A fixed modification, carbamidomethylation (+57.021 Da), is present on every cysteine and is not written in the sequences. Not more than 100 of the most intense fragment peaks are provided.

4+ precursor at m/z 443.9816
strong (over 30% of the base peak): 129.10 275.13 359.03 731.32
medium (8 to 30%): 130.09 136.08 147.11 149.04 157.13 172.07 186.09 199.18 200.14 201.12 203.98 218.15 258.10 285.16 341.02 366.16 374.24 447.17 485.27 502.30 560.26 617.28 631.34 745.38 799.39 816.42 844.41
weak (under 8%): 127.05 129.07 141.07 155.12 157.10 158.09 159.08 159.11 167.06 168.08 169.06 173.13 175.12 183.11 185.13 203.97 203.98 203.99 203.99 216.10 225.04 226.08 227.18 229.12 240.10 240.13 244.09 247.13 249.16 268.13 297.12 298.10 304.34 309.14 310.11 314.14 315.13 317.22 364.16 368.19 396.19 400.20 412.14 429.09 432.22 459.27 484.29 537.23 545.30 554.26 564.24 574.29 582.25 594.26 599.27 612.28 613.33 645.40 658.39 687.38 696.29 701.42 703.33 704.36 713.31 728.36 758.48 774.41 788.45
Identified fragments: 147.11 = y1 +K | 218.15 = y2 +A | 317.22 = y3 +V | 159.11 = y3 2+ | 374.24 = y4 +G | 502.30 = y5 +Q | 631.34 = y6 +E | 745.38 = y7 +N | 816.42 = y8 +A | 275.13 = b2 +HH | 447.17 = b4 +GD | 560.26 = b5 +L | 617.28 = b6 +G | 309.14 = b6 2+ | 731.32 = b7 +N | 366.16 = b7 2+ | 844.41 = b8 +I | 129.10 = y1-H2O | 130.09 = y1-NH3 | 200.14 = y2-H2O | 201.12 = y2-NH3 | 485.27 = y5-NH3 | 613.33 = y6-H2O | 728.36 = y7-NH3 | 799.39 = y8-NH3 | 314.14 = b3-H2O | 599.27 = b6-H2O | 713.31 = b7-H2O | 247.13 = a2 | 703.33 = a7 | 157.10 = internal-GV | 157.13 = internal-IA-CO | 158.09 = internal-AN-CO | 172.07 = internal-GN | 185.13 = internal-IA | 186.09 = internal-AN | 199.18 = internal-II-CO | 216.10 = internal-NE-CO | 226.08 = internal-NE-H2O | 227.18 = internal-II | 229.12 = internal-DL | 244.09 = internal-NE | 285.16 = internal-LGN | 297.12 = internal-ANE-H2O | 310.11 = internal-HGD | 315.13 = internal-ANE
Best candidate: HHGDLGNIIANEQGVAK
Estimated confidence: 99%
Modified residues: none; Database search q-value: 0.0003; Stretches of unproven order: G3-D4

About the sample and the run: Cleaved with trypsin. The mass spectrometer used for acquisition was Q Exactive.